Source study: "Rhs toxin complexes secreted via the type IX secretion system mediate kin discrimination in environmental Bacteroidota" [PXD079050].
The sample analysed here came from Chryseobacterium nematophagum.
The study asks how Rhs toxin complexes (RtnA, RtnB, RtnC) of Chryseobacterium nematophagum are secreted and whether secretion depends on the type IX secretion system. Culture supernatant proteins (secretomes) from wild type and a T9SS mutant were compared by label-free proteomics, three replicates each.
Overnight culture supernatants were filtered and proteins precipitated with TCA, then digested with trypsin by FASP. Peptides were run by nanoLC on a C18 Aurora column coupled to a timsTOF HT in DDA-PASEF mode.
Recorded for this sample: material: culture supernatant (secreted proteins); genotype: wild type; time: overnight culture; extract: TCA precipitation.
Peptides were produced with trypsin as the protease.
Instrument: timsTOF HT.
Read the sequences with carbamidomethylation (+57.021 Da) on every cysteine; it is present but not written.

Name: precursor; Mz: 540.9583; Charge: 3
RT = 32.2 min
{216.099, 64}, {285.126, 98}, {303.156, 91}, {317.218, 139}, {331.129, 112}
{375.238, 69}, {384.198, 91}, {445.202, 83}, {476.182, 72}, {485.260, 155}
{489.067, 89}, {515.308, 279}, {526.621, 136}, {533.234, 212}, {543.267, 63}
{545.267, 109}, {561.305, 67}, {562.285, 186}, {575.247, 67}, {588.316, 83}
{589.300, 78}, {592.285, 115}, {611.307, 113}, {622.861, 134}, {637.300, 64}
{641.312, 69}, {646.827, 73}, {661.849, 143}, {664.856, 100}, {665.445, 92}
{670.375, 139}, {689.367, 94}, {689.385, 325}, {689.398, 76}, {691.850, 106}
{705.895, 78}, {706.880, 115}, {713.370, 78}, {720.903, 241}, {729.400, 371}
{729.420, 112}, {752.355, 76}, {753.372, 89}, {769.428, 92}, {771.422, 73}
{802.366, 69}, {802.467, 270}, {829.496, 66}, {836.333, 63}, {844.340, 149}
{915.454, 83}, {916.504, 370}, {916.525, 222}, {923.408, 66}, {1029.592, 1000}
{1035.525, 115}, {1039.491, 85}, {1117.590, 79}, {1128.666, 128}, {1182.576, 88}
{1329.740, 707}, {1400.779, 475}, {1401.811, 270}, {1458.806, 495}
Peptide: YGASNVINIKDEGLK 99%
Modified residues: none; Elemental formula: C71H117N19O24; Monoisotopic mass: 1619.8519 Da; Error: +0.7 ppm; Bond coverage: 10 of 14; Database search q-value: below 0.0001
Peak identities:
ion	m/z
internal GAS	216.099
y3	317.218
b5-NH3	476.182
y9(2+)	515.308
b6-NH3	575.247
b11(2+)	588.316
y6	689.385
y14(2+)	729.400
b8-NH3	802.366
y7	802.467
b9-NH3	915.454
y8	916.504
y9	1029.592
y10	1128.666
y12	1329.740
y13	1400.779